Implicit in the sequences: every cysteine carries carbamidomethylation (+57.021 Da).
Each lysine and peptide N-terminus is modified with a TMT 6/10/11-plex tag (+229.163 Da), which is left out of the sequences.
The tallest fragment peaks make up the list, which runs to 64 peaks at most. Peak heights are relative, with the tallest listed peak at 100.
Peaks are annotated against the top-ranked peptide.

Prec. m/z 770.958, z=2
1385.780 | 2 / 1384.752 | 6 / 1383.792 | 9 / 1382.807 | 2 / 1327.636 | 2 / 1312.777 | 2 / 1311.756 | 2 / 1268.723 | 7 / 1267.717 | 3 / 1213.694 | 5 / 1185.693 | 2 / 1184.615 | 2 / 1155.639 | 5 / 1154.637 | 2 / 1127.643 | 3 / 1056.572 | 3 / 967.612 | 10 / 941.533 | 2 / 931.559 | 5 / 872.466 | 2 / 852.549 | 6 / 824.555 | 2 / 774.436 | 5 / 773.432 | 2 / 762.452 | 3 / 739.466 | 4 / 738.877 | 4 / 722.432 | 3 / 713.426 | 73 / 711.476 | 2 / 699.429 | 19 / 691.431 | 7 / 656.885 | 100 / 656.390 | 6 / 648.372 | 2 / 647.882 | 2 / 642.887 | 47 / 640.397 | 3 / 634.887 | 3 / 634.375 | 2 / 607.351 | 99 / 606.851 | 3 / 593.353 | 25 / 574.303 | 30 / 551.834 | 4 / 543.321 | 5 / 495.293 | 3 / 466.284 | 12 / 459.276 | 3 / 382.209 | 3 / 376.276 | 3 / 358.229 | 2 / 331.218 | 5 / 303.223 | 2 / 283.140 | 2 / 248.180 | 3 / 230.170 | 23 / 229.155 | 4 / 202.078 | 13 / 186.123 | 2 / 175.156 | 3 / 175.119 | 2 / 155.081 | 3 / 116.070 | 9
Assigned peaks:
116.070,y1 +P
229.155,y2 +L
967.612,y7
331.218,b1 +T
459.276,b2 +Q
574.303,b3 +D
931.559,b4 +K
543.321,b6^2+ +PG
1213.694,b7 +Q
607.351,b7^2+
656.885,b8^2+ +V
713.426,b9^2+ +L
647.882,b8-H2O^2+
648.372,b8-NH3^2+
303.223,a1
1185.693,a7
762.452,precursor-NH3^2+
155.081,internal PG
283.140,internal PGQ
382.209,internal PGQV
495.293,internal PGQVL
640.397,internal KPGQ
230.170,whole tag
Match: TQDKPGQVLP [confident]
Bond coverage: 8 of 9
Observed mass: 1539.901 Da

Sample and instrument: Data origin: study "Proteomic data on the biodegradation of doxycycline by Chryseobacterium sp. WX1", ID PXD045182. Organism(s): Chryseobacterium sp. P567. Conditions of this sample: strain: WX1; material: cells; time: 24 h; medium: doxycycline degradation medium. The peptides come from proteins digested with trypsin. Precursors were fragmented using HCD; instrument: Orbitrap Exploris 480.